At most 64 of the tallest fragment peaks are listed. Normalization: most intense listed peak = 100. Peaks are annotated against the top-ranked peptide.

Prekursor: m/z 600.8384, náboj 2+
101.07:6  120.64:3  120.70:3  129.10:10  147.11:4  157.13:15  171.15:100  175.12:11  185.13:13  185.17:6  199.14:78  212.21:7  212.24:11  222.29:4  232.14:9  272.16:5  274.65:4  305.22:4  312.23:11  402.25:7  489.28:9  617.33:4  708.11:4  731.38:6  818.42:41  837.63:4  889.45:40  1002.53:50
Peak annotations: 175.12 y1 +R, 232.14 y2 +G, 402.25 y4 +GI, 489.28 y5 +S, 617.33 y6 +Q, 731.38 y7 +N, 818.42 y8 +S, 889.45 y9 +A, 1002.53 y10 +L, 199.14 b2 +VV, 312.23 b3 +L, 171.15 a2, 157.13 internal LA-CO, 185.13 internal LA, 272.16 internal LAS, 101.07 imm. Q
Proposed sequence: VVLASNQSGIGR [toss-up]; alternatively VVIASNQSGIGR [toss-up]
Mass alone cannot separate the I and L versions.

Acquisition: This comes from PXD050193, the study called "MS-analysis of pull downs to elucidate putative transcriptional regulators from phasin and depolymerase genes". Species: Cupriavidus necator H16. The sample: strain: Re2058/pCB113 (derived from H16); material: promoter pull-down eluate from crude protein extract; medium: mineral salts medium with canola oil and urea; treatment: promoter DNA pull-down. Digested with trypsin. Analysis was carried out on Q Exactive HF. Where isotope peaks gave a fragment's charge, it was converted to its singly charged m/z.